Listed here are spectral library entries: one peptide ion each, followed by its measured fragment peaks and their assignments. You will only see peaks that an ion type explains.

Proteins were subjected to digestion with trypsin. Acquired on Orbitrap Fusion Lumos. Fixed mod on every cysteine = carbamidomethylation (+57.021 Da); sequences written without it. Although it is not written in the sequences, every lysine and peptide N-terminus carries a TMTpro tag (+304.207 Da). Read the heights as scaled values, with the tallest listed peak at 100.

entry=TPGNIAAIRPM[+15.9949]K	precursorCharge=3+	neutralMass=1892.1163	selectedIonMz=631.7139
m/z,相対強度,帰属
305.2141,8.2,whole tag
348.2078,3.0,y(3)++
378.2665,4.9,a(1)
406.2623,28.1,b(1)
451.3197,11.3,y(1)
599.8651,5.8,b(9)++
610.3796,100.0,y(8)++
674.3799,9.0,b(4)
695.4065,7.1,y(3)
712.4379,35.8,y(11)-CH4SO++
744.4379,23.1,y(11)++
929.5300,4.3,b(7)
1423.8711,7.4,y(11)-CH4SO
1487.8671,3.2,y(11)
END
Posterior probability: 99%

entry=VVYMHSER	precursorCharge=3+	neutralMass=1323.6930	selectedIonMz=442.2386
m/z,相対強度,帰属
158.0923,20.5,y(1)-NH3
175.1188,100.0,y(1)
264.6294,6.6,y(4)++
305.2153,6.3,whole tag
376.2880,4.6,a(1)
391.1938,13.1,y(3)
404.2826,21.4,b(1)
503.3521,28.3,b(2)
528.2524,19.6,y(4)
659.2921,10.3,y(5)
666.4163,11.0,b(3)
822.3574,8.4,y(6)
921.4238,6.4,y(7)
END
Posterior probability: 99%

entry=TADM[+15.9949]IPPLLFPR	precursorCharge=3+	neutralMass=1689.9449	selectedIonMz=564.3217
m/z,相対強度,帰属
211.1425,7.9,int(IP)
255.1480,16.0,y(2)-NH3
272.1745,35.2,y(2)
305.2143,9.0,whole tag
324.2274,9.2,int(PLL)
371.7328,26.4,y(6)++
406.2625,12.0,b(1)
419.2382,9.1,y(3)
420.2601,46.9,y(7)++
421.2811,8.4,int(IPPL)
477.2998,17.6,b(2)
532.3229,18.4,y(4)
592.3259,95.7,b(3)
645.4073,21.8,y(5)
675.3638,26.6,b(4)-CH4SO
739.3619,64.4,b(4)
742.4598,67.1,y(6)
824.4482,11.4,a(5)
839.5116,100.0,y(7)
852.4463,12.3,b(5)
END
Posterior probability: 99%